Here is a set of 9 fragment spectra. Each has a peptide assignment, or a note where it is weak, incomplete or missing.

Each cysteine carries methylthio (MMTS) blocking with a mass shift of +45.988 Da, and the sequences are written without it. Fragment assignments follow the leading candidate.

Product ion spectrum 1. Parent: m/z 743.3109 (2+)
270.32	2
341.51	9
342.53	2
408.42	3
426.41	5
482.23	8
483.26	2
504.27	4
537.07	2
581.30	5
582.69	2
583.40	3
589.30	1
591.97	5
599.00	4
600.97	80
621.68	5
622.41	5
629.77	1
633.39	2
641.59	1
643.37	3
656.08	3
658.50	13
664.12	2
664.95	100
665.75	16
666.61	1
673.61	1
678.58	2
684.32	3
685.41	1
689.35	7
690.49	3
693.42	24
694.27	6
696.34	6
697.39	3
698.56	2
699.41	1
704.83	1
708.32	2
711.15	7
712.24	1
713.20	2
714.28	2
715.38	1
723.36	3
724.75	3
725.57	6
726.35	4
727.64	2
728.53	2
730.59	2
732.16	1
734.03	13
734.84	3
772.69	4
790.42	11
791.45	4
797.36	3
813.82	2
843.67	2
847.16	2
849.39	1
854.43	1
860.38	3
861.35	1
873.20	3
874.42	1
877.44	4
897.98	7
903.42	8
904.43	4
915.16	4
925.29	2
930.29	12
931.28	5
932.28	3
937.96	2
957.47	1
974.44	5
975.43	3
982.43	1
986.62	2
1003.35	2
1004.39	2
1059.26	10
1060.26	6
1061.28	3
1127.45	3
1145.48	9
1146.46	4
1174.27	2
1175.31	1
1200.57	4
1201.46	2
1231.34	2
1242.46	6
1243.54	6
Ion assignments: 482.23: y4, 581.30: y5, 873.20: y7, 930.29: y8, 1059.26: y9, 1174.27: y10, 664.95: y12^2, 693.42: y13^2, 1003.35: b10, 723.36: b8-H2O, 734.03: prec-H2O^2, 483.26: y4 13C, 931.28: y8 13C, 1004.39: b10 13C, 1060.26: y9 13C, 1175.31: y10 13C
Leading candidate: VGPGDEGEYVCSAR isolated at M+1 (prob. 99%)
Calculated mass: 1483.6072 Da
Cleavages seen: 8 of 13
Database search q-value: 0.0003

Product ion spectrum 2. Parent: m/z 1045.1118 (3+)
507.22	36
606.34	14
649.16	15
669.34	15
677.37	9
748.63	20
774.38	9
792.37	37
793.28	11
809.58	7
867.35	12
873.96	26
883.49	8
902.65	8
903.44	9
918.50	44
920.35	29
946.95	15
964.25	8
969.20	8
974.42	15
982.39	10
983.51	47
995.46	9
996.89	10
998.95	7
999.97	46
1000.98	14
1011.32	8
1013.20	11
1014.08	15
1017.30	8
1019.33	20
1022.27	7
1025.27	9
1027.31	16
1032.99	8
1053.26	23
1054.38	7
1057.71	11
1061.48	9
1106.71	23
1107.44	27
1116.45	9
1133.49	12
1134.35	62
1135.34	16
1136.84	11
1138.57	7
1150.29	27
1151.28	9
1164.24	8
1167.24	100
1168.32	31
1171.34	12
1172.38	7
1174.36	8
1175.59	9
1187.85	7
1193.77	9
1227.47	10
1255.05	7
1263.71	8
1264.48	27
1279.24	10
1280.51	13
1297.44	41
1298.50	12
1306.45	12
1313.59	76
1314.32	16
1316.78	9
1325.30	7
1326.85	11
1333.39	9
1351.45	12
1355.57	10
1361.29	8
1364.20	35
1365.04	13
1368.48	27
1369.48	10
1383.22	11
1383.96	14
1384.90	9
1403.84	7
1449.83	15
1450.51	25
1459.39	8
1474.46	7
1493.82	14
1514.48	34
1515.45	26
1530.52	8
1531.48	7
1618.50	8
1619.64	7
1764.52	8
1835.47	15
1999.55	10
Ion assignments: 507.22: y5, 920.35: y9, 1019.33: y10, 1134.35: y11, 1297.44: y12, 649.16: y12^2, 1368.48: y13, 1618.50: y15, 809.58: y15^2, 983.51: y18^2, 1133.49: y21^2, 867.35: b8, 982.39: b9, 1053.26: b10, 1167.24: b11, 1351.45: b13, 1514.48: b14, 1764.52: b16, 1835.47: b17, 918.50: b17^2, 999.97: b18^2, 1106.71: b20^2, 1171.34: b21^2, 1313.59: b24^2, 1364.20: b25^2, 1449.83: b27^2, 1493.82: b28^2, 974.42: y18-H2O^2, 964.25: b9-H2O, 1150.29: b11-NH3, 1333.39: b13-H2O, 748.63: b14-H2O^2, 873.96: b16-H2O^2, 1255.05: b23-H2O^2, 1025.27: a10, 792.37: y8 or b15-H2O^2, 1054.38: b10 13C, 1135.34: y11 13C, 1151.28: b11-NH3 13C, 1168.32: b11 13C, 1298.50: y12 13C, 1369.48: y13 13C, 1515.45: b14 13C, 1619.64: y15 13C
Leading candidate: APAYDADYDANPSYSYAYDVQDAVTGDSK isolated at M+1 (prob. 98%)
Calculated mass: 3131.3156 Da
Cleavages seen: 16 of 28
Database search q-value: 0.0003

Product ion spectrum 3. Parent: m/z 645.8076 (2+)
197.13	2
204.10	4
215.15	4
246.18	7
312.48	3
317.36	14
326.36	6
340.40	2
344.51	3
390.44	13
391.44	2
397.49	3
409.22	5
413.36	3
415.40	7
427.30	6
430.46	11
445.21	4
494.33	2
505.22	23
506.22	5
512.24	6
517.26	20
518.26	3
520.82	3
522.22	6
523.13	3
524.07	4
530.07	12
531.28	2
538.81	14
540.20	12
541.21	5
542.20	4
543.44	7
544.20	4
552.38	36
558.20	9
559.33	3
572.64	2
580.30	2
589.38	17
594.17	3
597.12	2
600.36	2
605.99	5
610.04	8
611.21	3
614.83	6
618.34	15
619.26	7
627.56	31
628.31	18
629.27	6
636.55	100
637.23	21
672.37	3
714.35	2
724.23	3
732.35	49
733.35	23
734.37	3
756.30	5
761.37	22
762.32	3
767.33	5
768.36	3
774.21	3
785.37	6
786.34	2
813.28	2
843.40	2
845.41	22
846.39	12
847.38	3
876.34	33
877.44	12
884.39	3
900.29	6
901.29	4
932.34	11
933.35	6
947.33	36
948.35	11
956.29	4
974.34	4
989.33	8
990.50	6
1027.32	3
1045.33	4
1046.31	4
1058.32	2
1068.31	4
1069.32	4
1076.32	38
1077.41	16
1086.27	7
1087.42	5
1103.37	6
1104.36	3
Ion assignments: 204.10: y2, 505.22: y5, 618.34: y6, 732.35: y7, 845.41: y8, 932.34: y9, 552.38: y12^2, 610.04: y13^2, 445.21: b6, 558.20: b7, 672.37: b8, 785.37: b9, 714.35: y7-H2O, 540.20: b7-H2O, 767.33: b9-H2O, 636.55: prec-H2O^2, 506.22: y5 13C, 541.21: b7-H2O 13C, 559.33: b7 13C, 619.26: y6 13C, 733.35: y7 13C, 786.34: b9 13C, 846.39: y8 13C, 933.35: y9 13C
Leading candidate: ADGGGSINLDGEGK isolated at M+1 (prob. 99%)
Calculated mass: 1288.5895 Da
Cleavages seen: 8 of 13
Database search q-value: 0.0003

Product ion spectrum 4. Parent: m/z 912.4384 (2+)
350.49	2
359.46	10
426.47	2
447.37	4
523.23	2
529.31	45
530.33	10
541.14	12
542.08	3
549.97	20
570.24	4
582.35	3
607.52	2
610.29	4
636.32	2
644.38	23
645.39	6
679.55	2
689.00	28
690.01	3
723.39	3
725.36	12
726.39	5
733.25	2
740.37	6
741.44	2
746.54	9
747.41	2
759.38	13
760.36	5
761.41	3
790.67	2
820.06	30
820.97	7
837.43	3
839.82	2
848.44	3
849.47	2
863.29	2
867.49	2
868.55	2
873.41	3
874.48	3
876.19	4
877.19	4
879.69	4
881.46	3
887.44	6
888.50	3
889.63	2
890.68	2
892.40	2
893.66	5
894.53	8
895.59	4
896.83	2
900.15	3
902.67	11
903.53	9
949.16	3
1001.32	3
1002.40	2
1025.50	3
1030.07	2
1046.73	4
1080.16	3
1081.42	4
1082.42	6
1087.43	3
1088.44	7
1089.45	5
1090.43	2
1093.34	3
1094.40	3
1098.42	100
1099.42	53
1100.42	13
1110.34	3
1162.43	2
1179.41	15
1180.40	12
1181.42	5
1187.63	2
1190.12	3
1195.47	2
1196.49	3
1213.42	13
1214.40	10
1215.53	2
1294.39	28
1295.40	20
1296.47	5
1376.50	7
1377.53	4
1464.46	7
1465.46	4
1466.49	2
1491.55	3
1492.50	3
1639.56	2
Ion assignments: 529.31: y5, 644.38: y6, 759.38: y7, 887.44: y8, 1001.32: y9, 1098.42: y10, 549.97: y10^2, 1213.42: y11, 1376.50: y12, 689.00: y12^2, 1491.55: y13, 746.54: y13^2, 820.06: y14^2, 447.37: b4, 610.29: b5, 725.36: b6, 1179.41: b10, 1294.39: b11, 1464.46: b13, 1081.42: y10-NH3, 1195.47: y11-H2O, 1196.49: y11-NH3, 1162.43: b10-NH3, 582.35: a5, 902.67: prec-H2O^2, 530.33: y5 13C, 645.39: y6 13C, 726.39: b6 13C, 760.36: y7 13C, 888.50: y8 13C, 1002.40: y9 13C, 1099.42: y10 13C, 1180.40: b10 13C, 1214.40: y11 13C, 1295.40: b11 13C, 1377.53: y12 13C, 1465.46: b13 13C, 1492.50: y13 13C
Leading candidate: ALFDYDPNKDDGLPSR isolated at M+1 (prob. 99%)
Calculated mass: 1821.8533 Da
Cleavages seen: 11 of 15
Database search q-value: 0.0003

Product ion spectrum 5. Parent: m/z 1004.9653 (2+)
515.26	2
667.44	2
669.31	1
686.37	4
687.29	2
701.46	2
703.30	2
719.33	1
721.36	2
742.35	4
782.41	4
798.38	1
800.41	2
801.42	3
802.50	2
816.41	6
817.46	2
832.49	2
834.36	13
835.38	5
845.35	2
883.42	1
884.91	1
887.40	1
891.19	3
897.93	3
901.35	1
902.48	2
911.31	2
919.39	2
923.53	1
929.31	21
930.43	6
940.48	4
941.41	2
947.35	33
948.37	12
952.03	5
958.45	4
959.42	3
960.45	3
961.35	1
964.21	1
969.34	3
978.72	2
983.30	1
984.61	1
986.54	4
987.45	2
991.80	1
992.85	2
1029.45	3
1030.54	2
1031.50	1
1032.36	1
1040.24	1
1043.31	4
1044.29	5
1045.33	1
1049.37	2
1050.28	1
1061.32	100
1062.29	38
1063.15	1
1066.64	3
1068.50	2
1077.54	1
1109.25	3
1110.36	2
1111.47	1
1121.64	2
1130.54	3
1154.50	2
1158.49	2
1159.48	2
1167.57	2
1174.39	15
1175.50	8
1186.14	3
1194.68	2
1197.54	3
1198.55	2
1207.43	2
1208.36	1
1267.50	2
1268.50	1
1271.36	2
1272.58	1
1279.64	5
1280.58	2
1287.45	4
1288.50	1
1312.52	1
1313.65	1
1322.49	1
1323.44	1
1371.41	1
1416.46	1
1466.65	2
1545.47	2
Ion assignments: 686.37: y7, 801.42: y8, 1061.32: y10, 1174.39: y11, 1287.45: y12, 834.36: b7, 947.35: b8, 1043.31: y10-H2O, 816.41: b7-H2O, 929.31: b8-H2O, 919.39: a8, 687.29: y7 13C, 802.50: y8 13C, 817.46: b7-H2O 13C, 835.38: b7 13C, 930.43: b8-H2O 13C, 948.37: b8 13C, 1062.29: y10 13C, 1175.50: y11 13C, 1288.50: y12 13C
Leading candidate: DFTVEELLPYDGNGPEGR isolated at M+1 (prob. 80%); or DFTVEELLPYDGN(deam)GPEGR (prob. 20%)

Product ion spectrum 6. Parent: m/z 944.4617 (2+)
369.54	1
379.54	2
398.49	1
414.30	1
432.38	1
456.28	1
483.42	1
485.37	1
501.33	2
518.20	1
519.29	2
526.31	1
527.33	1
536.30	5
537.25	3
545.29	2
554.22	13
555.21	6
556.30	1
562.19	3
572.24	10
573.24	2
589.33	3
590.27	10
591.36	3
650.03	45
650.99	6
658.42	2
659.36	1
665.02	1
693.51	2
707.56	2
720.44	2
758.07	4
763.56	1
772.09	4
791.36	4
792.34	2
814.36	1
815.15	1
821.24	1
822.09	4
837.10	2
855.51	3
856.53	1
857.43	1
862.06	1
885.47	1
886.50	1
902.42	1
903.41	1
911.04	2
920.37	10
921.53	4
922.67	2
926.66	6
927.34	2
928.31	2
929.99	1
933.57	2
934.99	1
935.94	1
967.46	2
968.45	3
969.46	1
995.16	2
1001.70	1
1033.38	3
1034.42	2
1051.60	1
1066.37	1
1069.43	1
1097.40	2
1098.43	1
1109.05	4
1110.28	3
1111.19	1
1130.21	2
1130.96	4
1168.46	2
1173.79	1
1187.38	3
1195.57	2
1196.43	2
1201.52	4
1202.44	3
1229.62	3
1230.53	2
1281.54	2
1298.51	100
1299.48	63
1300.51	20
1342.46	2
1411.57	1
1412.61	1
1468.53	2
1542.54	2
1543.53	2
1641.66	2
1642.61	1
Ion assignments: 589.33: y5, 720.44: y6, 791.36: y7, 920.37: y8, 1033.38: y9, 1201.52: y11, 1298.51: y12, 650.03: y12^2, 822.09: y16^2, 590.27: b7, 855.51: b10, 968.45: b11, 1097.40: b12, 562.19: a7, 572.24: b7-H2O or y5-NH3, 591.36: b7 13C, 792.34: y7 13C, 856.53: b10 13C, 921.53: y8 13C, 969.46: b11 13C, 1034.42: y9 13C, 1098.43: b12 13C, 1202.44: y11 13C
Leading candidate: ASSSSGLPPAIEAMNQATR (prob. 99%)
Calculated mass: 1886.9156 Da
Cleavages seen: 8 of 18
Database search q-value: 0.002
Specificity: one end was not made by the enzyme

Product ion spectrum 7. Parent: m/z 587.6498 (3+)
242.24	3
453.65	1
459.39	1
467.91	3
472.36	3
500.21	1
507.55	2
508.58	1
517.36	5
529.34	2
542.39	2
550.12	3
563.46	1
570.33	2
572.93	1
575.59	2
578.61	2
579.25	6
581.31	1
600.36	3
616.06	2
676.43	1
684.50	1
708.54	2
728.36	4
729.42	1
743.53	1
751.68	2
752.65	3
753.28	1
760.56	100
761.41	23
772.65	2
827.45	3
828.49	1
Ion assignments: 600.36: y5, 578.61: y10^2, 708.54: y12^2, 772.65: y13^2
Leading candidate: TDKYPVVEEVPIDKK isolated at M+1 (prob. 75%)

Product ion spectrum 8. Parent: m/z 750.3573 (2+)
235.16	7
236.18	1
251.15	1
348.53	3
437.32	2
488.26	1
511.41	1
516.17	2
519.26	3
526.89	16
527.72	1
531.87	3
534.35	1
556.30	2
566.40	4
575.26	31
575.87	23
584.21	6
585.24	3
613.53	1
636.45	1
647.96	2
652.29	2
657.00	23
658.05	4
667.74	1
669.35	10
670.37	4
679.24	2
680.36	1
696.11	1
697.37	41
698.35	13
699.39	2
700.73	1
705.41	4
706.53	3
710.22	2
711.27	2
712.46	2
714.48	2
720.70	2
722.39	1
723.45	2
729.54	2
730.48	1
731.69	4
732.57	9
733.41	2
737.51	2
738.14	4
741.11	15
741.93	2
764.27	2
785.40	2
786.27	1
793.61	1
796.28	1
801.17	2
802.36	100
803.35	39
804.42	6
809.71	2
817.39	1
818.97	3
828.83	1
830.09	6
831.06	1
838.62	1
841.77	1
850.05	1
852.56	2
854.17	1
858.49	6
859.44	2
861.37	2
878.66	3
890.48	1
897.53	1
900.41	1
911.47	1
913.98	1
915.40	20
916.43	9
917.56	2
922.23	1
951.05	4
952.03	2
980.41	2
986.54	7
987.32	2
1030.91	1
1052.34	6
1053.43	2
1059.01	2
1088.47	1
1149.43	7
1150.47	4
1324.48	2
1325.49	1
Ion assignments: 519.26: y4, 705.41: y5, 802.36: y6, 915.40: y7, 526.89: y8^2, 1149.43: y9, 575.26: y9^2, 657.00: y10^2, 584.21: b5, 697.37: b6, 980.41: b8, 1324.48: b11, 679.24: b6-H2O, 669.35: a6, 741.11: prec-H2O^2, 585.24: b5 13C, 680.36: b6-H2O 13C, 698.35: b6 13C, 803.35: y6 13C, 916.43: y7 13C, 1150.47: y9 13C, 1325.49: b11 13C
Leading candidate: GEYPHLPWTNER isolated at M+1 (prob. 99%)
Calculated mass: 1497.7001 Da
Cleavages seen: 8 of 11
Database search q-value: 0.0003

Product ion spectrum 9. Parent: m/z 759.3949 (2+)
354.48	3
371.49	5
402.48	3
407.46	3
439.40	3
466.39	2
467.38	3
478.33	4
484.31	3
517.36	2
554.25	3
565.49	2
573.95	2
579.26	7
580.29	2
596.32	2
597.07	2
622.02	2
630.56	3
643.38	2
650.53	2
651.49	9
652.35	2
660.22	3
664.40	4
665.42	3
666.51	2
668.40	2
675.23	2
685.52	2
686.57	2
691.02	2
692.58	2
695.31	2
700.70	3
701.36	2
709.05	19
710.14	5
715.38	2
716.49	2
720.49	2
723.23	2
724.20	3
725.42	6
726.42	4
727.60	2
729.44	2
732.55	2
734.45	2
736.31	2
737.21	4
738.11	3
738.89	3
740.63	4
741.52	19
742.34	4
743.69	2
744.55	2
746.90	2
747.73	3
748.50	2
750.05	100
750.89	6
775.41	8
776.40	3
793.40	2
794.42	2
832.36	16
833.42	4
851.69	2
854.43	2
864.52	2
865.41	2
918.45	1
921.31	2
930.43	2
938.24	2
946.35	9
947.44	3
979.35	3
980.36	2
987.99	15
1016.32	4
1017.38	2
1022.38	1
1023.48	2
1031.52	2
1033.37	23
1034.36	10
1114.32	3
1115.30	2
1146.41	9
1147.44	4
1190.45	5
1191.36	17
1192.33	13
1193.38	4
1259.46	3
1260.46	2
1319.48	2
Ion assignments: 478.33: y4, 579.26: y5, 775.41: y7, 832.36: y8, 946.35: y9, 1033.37: y10, 1146.41: y11, 484.31: b4, 685.52: b6, 466.39: b4-H2O, 554.25: b5-NH3, 725.42: b7-NH3, 750.05: prec-H2O^2, 580.29: y5 13C, 776.40: y7 13C, 833.42: y8 13C, 947.44: y9 13C, 1034.36: y10 13C, 1147.44: y11 13C
Leading candidate: QEIISNGPVTATMR isolated at M+1 (prob. 99%)
Calculated mass: 1515.7715 Da
Cleavages seen: 7 of 13
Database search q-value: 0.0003

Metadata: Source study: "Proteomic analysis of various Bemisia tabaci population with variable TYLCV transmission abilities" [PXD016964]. The sample material stems from Bemisia tabaci. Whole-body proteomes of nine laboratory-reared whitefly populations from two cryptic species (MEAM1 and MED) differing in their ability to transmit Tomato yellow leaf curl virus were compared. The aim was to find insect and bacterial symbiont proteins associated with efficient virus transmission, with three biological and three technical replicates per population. Sample conditions: material: whole adult insects; medium: cotton seedlings. The peptides come from proteins digested with trypsin. The instrument in this experiment was LTQ Orbitrap Velos. Expect fragment mass errors of up to 0.5 m/z.